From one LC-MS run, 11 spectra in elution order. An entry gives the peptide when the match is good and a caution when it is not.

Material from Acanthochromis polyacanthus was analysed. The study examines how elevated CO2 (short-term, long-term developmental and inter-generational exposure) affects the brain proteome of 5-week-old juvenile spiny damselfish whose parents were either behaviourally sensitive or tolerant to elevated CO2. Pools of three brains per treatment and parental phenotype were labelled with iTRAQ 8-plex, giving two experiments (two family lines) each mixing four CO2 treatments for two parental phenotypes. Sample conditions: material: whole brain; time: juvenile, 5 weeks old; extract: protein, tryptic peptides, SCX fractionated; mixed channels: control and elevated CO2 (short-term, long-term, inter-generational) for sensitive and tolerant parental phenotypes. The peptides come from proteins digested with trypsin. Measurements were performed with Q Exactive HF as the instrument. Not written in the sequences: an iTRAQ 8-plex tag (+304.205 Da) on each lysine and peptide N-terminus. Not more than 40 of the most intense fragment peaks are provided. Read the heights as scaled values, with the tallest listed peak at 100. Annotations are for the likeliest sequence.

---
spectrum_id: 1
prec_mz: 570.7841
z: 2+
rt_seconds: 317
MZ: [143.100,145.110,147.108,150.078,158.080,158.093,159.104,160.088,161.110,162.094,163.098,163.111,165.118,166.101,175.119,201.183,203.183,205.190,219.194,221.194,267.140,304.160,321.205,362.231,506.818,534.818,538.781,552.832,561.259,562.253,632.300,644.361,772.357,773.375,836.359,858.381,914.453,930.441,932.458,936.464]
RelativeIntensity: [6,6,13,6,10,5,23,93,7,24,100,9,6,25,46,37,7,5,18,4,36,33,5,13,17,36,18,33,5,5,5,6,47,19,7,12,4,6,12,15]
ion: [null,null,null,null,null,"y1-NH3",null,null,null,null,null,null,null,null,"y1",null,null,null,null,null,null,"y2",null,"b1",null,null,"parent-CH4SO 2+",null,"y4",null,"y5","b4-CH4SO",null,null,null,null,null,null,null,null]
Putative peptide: GM(+15.99)AQEER (prob. 90%)
Mods: oxidation on M2; Formula: C38[13C]7H77N14[15N]O17S; Theoretical neutral mass: 1139.5548 Da; Explained intensity: 17%

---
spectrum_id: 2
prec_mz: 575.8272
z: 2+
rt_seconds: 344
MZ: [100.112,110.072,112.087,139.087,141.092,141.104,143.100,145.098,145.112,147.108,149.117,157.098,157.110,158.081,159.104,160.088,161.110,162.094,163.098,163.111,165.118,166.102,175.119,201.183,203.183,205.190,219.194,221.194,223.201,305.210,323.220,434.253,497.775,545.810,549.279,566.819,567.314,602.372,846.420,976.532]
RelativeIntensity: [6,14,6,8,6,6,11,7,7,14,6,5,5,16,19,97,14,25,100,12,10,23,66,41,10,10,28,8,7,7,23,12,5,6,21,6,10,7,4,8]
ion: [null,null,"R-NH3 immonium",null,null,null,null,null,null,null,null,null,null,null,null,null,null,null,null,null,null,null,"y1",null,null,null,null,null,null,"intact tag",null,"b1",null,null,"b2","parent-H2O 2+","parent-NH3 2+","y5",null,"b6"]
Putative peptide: EDVATRR (prob. 85%)
Mods: only the fixed ones; Formula: C40[13C]7H83N16[15N]O16; Theoretical neutral mass: 1149.6409 Da; Explained intensity: 21%; Taxon: Acanthochromis polyacanthus

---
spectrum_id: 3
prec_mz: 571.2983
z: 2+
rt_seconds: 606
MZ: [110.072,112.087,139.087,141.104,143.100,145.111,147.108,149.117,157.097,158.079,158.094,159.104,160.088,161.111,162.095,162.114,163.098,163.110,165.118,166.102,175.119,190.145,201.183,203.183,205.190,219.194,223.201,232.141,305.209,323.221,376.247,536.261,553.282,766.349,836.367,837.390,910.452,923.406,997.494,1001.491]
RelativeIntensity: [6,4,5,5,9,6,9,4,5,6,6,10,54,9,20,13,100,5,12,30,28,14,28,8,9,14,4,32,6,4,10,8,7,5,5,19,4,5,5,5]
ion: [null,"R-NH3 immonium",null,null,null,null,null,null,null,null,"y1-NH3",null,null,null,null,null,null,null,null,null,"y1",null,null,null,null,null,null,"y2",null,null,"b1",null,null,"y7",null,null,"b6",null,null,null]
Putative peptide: ASGFQDGR (prob. 90%)
Mods: only the fixed ones; Formula: C41[13C]7H76N15[15N]O16; Theoretical neutral mass: 1140.5830 Da; Explained intensity: 17%; Taxon: Acanthochromis polyacanthus

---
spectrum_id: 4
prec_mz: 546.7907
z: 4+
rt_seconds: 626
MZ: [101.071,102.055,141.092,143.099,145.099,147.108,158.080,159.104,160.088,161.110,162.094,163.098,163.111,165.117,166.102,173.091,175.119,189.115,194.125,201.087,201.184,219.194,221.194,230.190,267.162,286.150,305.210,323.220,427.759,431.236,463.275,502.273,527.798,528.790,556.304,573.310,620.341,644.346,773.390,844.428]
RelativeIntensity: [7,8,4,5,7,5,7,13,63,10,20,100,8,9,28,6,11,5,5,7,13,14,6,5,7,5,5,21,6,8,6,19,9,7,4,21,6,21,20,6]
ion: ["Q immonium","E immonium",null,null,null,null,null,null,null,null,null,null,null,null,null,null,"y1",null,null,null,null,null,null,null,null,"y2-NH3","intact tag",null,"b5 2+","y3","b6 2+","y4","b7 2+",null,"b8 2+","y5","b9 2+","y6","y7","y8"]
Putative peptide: RQPPAAEGQTAEAAAQQR (prob. 99%)
Mods: only the fixed ones; Formula: C83[13C]7H150N31[15N]O31; Theoretical neutral mass: 2183.1350 Da; Explained intensity: 30%; Taxon: Acanthochromis polyacanthus

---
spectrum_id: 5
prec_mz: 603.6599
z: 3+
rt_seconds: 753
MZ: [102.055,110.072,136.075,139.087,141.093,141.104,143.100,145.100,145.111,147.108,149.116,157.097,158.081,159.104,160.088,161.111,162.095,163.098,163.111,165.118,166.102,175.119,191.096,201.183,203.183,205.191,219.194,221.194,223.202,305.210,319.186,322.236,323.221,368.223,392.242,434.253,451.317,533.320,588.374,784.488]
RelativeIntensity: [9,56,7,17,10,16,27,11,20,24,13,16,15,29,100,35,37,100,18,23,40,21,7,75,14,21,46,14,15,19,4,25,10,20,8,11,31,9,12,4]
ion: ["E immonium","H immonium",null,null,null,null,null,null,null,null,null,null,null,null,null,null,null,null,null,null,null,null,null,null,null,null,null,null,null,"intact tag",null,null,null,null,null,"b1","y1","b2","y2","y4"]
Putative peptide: EVSEM(+15.99)EPVHK (prob. 90%)
Mods: oxidation on M5; Formula: C64[13C]14H129N19[15N]2O25S; Theoretical neutral mass: 1807.9600 Da; Explained intensity: 15%; Taxon: Acanthochromis polyacanthus

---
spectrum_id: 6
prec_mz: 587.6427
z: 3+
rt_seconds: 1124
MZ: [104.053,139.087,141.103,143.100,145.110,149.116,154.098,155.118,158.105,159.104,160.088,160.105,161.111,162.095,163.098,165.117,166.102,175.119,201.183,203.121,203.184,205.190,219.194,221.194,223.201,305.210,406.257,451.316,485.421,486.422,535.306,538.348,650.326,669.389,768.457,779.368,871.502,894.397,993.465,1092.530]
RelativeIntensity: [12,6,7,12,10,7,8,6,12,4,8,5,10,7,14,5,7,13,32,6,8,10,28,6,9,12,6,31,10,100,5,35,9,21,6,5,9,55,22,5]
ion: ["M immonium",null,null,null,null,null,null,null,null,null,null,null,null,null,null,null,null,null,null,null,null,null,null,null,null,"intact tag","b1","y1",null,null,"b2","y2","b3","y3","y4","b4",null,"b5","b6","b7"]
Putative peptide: TEDEDVVMSK (prob. 99%)
Mods: only the fixed ones; Formula: C60[13C]14H125N17[15N]2O27S; Theoretical neutral mass: 1759.9123 Da; Explained intensity: 39%; Taxon: Acanthochromis polyacanthus

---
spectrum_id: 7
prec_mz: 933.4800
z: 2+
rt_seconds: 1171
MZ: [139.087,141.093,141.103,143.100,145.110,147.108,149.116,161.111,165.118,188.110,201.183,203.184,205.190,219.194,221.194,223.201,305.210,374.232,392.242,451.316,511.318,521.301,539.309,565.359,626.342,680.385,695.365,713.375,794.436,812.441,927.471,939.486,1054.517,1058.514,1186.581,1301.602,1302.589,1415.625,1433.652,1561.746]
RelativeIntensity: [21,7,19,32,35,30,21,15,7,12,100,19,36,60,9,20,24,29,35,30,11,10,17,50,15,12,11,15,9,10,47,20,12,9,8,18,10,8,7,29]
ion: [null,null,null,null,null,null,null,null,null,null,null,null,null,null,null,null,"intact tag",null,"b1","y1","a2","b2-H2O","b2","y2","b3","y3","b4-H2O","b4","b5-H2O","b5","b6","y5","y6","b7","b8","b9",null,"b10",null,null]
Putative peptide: SFSSVDMQDNK (prob. 99%)
Mods: only the fixed ones; Formula: C65[13C]14H128N20[15N]2O27S; Theoretical neutral mass: 1864.9450 Da; Explained intensity: 42%; Taxon: Acanthochromis polyacanthus

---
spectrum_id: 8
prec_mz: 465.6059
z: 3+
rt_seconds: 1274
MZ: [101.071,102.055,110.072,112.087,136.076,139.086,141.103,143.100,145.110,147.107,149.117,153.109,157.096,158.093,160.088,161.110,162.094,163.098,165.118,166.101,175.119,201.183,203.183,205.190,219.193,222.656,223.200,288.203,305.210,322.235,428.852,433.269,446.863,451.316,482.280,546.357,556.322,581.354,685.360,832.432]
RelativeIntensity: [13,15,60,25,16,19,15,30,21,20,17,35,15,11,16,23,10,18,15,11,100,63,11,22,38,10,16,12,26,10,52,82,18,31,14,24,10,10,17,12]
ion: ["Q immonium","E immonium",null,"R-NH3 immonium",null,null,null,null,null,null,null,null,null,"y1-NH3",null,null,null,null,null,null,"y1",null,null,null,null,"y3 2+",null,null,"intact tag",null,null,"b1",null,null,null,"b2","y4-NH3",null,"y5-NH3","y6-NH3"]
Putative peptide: QLFEELRR (prob. 99%)
Mods: only the fixed ones; Formula: C55[13C]7H103N18[15N]O17; Theoretical neutral mass: 1393.7985 Da; Explained intensity: 35%

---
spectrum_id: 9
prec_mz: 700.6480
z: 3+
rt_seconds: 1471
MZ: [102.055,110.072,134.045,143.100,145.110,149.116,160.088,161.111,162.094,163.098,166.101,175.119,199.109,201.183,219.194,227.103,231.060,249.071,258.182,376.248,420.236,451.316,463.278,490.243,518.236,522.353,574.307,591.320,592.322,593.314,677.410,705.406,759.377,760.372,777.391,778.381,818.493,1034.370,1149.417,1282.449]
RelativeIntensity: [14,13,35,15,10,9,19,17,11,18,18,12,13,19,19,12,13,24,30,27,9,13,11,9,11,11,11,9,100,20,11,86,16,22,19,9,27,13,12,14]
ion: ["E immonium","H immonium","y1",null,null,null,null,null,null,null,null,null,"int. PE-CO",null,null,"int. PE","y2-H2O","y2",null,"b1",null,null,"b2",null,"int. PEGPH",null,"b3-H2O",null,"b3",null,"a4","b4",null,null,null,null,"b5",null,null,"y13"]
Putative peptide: ASELLPEGPHGGDDGDDD (prob. 90%)
Mods: only the fixed ones; Formula: C79[13C]7H130N23[15N]O37; Theoretical neutral mass: 2098.9234 Da; Explained intensity: 54%; Taxon: Acanthochromis polyacanthus

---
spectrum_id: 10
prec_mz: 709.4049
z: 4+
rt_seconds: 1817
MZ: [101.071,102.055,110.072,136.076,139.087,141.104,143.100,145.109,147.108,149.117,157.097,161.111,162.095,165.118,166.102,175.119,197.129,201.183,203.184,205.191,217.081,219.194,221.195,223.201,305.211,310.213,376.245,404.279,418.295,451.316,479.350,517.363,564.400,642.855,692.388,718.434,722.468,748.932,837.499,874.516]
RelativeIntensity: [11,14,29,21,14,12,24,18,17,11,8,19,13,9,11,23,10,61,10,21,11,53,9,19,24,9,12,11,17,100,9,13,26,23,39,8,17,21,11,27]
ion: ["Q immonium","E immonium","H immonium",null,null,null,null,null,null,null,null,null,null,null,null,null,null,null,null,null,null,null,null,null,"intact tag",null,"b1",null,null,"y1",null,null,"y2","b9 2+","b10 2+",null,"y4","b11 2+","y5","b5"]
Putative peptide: ALTFHPNQAVLLTASEDGTLK (prob. 90%)
Mods: only the fixed ones; Formula: C113[13C]14H208N32[15N]2O38; Theoretical neutral mass: 2833.5799 Da; Explained intensity: 44%

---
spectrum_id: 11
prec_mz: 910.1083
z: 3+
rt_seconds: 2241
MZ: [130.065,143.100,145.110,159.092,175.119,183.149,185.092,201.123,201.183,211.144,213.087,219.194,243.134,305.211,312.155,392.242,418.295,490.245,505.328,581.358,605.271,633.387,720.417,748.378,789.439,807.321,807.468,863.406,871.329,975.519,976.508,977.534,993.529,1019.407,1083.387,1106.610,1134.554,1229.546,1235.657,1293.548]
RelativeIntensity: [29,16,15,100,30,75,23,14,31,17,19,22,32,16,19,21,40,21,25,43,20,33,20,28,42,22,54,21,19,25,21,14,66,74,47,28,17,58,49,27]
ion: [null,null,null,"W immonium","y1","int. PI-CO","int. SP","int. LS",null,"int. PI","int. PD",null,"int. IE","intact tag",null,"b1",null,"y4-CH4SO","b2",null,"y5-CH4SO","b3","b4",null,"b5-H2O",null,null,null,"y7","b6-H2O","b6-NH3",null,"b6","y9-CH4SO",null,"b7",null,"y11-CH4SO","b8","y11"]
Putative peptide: SIQSSWIELSPIPDSDDM(+15.99)TMR (prob. 70%); else SIQSSWIELSPIPDSDDMTM(+15.99)R (prob. 30%)